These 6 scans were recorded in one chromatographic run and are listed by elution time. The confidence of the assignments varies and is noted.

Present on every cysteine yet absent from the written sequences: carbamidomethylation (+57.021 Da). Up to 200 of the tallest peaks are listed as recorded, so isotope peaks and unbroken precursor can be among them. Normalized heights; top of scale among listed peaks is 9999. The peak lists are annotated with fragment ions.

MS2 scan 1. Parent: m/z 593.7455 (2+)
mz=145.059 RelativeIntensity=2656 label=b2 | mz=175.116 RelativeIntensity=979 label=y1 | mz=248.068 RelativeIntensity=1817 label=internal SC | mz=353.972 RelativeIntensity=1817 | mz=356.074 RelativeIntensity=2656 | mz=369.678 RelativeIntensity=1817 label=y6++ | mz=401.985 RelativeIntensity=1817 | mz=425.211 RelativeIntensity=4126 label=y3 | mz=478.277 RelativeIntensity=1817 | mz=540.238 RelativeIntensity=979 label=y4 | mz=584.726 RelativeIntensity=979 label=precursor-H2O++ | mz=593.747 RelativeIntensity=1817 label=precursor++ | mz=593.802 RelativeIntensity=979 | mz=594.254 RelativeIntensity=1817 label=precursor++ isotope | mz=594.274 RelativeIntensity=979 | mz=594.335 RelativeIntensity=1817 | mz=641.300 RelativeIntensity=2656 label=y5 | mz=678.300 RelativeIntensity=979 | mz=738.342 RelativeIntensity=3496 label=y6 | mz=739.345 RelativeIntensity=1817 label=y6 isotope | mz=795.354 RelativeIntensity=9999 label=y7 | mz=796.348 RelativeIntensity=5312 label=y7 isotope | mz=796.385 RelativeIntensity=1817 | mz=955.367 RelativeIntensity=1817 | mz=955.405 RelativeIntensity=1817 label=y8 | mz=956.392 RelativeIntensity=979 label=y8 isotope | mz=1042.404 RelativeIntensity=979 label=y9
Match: SGSCGPTDYSR
Chance of being right: 99%
Modified residues: only the fixed ones
Matched intensity: 73%
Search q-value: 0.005
Observed mass: 1185.476 Da
Order not shown by the fragments: S1-G2, Y9-S10

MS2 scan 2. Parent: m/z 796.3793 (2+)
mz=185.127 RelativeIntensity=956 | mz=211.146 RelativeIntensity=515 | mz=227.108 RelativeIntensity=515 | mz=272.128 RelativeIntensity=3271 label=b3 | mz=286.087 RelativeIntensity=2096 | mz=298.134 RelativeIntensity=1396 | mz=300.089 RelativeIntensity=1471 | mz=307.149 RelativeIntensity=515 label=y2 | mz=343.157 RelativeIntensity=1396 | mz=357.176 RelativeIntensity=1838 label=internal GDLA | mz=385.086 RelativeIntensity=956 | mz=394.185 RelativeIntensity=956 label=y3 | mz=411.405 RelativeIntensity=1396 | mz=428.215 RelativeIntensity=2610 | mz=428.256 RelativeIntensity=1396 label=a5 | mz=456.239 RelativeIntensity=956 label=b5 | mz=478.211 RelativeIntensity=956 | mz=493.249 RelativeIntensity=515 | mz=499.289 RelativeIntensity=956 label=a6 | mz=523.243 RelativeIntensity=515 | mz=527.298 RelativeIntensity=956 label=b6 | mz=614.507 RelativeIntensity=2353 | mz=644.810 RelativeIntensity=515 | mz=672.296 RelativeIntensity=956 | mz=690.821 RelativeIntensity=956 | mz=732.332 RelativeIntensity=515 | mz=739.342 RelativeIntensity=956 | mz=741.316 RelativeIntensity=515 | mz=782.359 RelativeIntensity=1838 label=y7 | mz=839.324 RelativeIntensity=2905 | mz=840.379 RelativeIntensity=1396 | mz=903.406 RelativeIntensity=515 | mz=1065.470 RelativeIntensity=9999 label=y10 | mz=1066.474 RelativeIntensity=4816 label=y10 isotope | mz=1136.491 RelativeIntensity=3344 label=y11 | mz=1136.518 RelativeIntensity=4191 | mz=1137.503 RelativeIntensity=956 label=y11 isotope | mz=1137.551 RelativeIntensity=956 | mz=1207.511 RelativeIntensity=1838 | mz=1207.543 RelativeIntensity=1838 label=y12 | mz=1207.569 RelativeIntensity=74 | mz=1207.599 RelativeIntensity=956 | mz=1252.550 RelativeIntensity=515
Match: VGDLAAPEGPAGYSCK
Chance of being right: 90%
Modified residues: only the fixed ones
Matched intensity: 49%
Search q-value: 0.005
Observed mass: 1590.744 Da
Order not shown by the fragments: V1-D3, P7-G9, P10-Y13, C15-K16

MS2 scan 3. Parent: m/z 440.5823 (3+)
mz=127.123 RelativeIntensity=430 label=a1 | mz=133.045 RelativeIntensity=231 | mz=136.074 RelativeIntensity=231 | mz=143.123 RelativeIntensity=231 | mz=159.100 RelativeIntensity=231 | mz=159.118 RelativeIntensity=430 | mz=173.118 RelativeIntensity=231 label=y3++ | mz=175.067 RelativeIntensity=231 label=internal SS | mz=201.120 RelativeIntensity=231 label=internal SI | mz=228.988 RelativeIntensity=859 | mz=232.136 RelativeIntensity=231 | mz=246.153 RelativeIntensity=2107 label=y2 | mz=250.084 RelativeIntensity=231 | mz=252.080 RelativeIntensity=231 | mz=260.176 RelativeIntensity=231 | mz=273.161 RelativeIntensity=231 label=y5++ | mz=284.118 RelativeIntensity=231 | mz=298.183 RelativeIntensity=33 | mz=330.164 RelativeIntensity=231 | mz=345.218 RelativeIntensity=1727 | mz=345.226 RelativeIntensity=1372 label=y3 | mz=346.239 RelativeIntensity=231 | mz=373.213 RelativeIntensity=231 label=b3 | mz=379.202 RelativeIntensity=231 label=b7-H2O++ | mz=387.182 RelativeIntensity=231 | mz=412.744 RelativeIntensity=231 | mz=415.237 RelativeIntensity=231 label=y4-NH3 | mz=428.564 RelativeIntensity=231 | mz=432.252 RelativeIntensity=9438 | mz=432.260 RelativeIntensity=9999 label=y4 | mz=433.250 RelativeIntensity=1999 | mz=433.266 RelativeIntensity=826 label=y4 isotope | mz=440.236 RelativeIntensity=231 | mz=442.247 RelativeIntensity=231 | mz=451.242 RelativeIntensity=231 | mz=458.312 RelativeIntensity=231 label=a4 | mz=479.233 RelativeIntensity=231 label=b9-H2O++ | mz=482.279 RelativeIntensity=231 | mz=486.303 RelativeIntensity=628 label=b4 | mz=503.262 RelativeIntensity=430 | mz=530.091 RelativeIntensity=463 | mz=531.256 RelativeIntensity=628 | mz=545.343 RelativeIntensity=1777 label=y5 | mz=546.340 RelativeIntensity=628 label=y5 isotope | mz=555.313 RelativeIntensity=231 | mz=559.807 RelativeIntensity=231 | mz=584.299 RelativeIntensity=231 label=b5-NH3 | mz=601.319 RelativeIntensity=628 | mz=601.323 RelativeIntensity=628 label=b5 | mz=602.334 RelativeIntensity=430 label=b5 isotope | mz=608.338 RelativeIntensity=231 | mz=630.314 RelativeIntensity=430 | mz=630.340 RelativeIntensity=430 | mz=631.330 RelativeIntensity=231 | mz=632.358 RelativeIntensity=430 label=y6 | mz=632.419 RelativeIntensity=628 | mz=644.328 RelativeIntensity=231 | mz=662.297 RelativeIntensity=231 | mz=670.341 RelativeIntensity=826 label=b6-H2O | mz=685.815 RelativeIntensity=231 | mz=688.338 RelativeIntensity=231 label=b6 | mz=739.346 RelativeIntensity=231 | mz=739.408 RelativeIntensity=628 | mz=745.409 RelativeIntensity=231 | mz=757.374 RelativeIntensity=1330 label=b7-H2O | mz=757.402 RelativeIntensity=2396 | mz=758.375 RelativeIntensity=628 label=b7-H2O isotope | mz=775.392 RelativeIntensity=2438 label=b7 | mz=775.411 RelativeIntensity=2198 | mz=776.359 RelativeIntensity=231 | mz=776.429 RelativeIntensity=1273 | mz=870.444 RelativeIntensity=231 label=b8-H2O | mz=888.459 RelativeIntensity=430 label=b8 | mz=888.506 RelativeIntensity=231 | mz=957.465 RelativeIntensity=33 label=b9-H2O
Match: [Delta:H(2)C(2)]-KAFIDSSISVAR
Chance of being right: 75%
Close rivals: other (25%)
Observed mass: 1318.725 Da

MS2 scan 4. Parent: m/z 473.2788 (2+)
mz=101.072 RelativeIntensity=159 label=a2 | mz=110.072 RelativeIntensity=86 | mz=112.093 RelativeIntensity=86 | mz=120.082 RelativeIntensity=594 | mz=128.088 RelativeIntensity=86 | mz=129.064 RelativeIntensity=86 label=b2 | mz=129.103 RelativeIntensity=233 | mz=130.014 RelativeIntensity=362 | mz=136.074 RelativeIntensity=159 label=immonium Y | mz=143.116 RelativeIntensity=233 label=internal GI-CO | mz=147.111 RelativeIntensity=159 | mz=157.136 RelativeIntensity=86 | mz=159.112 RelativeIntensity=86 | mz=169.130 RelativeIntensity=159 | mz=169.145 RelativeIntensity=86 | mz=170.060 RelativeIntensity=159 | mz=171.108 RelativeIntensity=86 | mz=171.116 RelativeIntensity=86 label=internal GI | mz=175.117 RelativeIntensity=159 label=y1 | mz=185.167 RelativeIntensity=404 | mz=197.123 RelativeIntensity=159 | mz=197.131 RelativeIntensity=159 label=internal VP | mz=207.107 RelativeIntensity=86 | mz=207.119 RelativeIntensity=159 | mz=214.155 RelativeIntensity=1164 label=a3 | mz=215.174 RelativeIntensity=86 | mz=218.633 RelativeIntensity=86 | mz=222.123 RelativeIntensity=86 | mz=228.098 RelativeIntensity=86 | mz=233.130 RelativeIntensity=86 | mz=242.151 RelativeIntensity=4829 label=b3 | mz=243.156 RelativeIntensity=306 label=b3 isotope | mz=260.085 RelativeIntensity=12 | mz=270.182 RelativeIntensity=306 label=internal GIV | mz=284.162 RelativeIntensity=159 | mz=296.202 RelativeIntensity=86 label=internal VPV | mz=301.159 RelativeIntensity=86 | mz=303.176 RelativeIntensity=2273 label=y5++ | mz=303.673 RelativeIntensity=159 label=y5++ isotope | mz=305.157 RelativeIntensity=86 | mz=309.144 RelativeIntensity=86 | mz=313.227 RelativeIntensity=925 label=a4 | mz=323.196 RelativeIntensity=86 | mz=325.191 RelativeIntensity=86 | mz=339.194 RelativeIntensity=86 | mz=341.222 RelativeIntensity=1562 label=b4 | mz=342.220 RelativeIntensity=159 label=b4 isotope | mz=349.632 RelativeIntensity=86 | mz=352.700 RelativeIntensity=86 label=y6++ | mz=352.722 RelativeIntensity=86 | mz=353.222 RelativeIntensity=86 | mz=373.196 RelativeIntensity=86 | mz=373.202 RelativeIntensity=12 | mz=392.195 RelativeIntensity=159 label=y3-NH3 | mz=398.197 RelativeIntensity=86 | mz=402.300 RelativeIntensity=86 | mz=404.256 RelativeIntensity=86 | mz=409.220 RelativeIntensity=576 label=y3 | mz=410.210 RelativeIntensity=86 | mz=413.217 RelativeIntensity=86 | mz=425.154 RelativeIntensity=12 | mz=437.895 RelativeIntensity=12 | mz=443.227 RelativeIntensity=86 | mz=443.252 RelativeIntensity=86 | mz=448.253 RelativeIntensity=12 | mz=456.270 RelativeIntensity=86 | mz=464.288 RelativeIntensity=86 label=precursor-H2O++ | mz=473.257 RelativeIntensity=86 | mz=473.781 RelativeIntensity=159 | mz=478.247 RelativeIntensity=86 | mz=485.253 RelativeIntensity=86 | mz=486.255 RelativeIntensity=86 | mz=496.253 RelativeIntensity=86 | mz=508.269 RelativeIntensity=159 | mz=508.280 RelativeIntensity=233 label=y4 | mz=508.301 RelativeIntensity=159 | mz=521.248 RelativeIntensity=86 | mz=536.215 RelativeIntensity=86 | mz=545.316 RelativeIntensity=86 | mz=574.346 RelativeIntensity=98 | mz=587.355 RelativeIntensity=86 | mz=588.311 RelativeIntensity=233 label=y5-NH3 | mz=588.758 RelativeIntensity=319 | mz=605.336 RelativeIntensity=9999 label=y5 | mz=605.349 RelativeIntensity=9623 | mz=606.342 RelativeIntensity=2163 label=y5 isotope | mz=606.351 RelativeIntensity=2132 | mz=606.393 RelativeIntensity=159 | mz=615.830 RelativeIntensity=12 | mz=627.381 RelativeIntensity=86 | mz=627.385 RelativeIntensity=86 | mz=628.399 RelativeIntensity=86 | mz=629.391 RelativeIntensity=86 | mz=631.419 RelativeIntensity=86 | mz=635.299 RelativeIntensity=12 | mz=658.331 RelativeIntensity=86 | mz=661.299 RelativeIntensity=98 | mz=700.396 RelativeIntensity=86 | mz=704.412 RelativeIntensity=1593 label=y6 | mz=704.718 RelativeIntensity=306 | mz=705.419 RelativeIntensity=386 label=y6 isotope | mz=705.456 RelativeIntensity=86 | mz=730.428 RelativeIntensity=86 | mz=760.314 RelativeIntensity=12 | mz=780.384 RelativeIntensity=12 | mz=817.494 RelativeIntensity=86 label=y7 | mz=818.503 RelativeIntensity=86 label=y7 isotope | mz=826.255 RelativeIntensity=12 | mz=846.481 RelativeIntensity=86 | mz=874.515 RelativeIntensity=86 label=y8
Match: AGIVPVAYR
Chance of being right: 80%
Close rivals: other (20%)
Observed mass: 944.543 Da

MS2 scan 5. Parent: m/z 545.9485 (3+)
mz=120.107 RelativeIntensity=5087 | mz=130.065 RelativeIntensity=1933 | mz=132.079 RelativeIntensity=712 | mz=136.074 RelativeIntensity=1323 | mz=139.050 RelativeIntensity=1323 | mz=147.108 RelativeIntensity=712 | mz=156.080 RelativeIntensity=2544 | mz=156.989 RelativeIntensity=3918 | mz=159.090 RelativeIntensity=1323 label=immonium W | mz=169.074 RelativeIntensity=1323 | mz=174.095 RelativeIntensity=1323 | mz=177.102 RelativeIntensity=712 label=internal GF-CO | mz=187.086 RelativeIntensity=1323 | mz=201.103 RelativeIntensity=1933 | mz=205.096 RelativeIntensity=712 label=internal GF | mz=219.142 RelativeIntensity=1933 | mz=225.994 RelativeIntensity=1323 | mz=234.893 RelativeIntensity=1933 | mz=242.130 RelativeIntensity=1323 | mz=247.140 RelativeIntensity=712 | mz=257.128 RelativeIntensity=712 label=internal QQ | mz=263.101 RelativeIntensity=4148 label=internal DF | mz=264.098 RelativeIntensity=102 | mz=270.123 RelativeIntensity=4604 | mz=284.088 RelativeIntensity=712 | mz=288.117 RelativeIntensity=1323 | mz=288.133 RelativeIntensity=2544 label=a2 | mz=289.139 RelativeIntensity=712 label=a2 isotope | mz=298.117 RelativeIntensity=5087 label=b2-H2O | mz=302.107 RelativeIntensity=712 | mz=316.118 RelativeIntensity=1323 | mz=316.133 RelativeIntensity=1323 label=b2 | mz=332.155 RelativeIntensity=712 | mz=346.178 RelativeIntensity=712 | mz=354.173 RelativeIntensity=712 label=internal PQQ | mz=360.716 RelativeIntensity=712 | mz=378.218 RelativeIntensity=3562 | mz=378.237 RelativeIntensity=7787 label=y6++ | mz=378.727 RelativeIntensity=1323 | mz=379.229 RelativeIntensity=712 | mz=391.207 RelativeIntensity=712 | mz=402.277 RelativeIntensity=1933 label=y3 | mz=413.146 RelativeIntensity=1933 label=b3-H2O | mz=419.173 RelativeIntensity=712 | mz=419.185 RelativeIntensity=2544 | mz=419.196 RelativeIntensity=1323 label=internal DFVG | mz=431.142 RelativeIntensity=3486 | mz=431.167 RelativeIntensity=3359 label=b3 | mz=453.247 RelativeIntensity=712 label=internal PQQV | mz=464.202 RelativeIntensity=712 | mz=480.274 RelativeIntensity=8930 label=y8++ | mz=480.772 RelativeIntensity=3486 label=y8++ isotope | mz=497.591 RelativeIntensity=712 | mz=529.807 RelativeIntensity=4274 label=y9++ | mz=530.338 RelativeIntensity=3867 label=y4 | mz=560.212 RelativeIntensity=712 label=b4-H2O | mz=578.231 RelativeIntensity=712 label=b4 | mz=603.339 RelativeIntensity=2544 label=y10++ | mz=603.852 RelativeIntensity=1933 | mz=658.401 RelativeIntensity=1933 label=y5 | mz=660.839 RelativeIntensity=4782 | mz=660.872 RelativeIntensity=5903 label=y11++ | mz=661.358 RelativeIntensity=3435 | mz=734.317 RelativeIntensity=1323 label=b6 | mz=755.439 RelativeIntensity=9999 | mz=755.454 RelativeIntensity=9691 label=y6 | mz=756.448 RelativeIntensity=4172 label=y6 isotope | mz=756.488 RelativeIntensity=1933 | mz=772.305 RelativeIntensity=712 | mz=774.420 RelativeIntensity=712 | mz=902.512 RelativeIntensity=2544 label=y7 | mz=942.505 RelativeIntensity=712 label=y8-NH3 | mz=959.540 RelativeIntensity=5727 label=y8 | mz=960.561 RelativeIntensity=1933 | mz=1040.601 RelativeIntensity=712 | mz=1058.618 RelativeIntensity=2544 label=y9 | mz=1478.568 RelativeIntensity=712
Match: [Acetyl]-SWDFVGFPQQVKR
Chance of being right: 70%
Close rivals: other (30%)
Observed mass: 1634.824 Da

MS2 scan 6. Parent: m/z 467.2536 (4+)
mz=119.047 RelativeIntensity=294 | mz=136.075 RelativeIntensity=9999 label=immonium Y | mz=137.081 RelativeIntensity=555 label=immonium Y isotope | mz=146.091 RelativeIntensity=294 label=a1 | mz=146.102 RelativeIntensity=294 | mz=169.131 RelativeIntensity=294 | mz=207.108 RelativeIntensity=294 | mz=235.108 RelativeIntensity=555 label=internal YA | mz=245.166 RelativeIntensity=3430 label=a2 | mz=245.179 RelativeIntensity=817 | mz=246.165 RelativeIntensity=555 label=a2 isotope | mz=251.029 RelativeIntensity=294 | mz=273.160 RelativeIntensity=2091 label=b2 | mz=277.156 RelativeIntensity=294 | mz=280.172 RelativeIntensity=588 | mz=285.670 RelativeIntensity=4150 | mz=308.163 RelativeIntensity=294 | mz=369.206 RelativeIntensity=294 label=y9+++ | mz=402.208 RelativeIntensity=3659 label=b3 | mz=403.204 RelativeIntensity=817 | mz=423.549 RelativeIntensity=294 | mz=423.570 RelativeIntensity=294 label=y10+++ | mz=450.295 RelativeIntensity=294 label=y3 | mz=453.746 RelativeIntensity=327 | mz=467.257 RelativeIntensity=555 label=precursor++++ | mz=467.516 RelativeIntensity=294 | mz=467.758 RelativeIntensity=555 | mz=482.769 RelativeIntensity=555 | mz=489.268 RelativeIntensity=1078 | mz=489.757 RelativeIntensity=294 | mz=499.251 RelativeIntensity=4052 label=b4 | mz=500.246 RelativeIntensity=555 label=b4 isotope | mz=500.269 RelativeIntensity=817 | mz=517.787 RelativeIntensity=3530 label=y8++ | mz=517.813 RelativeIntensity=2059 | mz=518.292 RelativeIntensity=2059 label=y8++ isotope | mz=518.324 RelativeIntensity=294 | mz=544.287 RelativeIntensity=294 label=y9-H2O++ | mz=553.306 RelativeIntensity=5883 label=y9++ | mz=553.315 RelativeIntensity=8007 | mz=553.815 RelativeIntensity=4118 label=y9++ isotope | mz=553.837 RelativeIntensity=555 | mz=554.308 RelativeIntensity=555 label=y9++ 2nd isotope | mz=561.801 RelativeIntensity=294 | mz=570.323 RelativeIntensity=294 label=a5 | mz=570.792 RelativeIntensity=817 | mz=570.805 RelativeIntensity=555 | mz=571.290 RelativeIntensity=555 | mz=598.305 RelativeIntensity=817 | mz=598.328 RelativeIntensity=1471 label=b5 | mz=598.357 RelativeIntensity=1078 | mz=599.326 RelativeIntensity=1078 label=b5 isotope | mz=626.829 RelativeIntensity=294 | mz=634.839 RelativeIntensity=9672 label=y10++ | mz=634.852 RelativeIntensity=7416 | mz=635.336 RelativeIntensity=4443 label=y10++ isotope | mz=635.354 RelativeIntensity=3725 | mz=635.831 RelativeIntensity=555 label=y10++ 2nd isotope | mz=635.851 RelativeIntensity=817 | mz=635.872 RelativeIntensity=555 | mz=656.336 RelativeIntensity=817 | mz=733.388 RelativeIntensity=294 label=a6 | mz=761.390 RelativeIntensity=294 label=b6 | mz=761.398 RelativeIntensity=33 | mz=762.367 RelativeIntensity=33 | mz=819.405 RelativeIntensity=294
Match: [Delta:H(2)C(2)]-FVEPVYAAIRDEFRK
Chance of being right: 85%
Close rivals: other (15%)
Modified residues: an acetaldehyde adduct on the N-terminus
Matched intensity: 60%
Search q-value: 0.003
Observed mass: 1864.985 Da
Order not shown by the fragments: F1-V2, A8-E12, F13-K15

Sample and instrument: Species: Vitis vinifera. The study optimises a vacuum-infiltration-centrifugation method to extract apoplastic fluid from grapevine leaves for simultaneous proteome and metabolome profiling. Two cultivars, Trincadeira and Regent, were sampled from clonal plants. Proteins were fractionated by 1D gel and digested in-gel. Sample conditions: material: leaf apoplastic fluid; extract: apoplastic proteins, methanol/ammonium acetate precipitated, in-gel trypsin digest. Protease for the digest: trypsin. What were the spectra measured on? TripleTOF 6600.